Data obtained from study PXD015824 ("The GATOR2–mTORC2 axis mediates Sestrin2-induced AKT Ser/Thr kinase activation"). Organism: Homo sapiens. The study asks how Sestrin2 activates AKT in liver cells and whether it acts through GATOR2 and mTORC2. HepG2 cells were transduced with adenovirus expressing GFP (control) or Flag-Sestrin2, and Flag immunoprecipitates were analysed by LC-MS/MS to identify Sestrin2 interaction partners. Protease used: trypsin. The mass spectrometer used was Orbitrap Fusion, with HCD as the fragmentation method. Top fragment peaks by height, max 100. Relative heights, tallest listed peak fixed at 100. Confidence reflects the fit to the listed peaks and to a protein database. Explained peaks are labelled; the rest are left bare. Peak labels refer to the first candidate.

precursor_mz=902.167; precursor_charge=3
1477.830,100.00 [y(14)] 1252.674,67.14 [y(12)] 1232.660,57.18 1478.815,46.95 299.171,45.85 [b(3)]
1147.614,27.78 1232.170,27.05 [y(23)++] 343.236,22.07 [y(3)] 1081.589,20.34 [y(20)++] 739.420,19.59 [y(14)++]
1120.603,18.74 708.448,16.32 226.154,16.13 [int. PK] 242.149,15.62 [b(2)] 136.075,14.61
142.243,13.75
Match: LQGIMELIESIPKPEPVTEVSAPVK (0.90)
Mods: none | Bonds covered: 6 of 24 | Protein match: Intermembrane lipid transfer protein VPS13A (VPS13A, Q96RL7) | Position in protein: 782-806 | Residues the ladder does not order: L1-Q2, I4-M5, E6-I11, P12-K13, P14-A22, P23-K25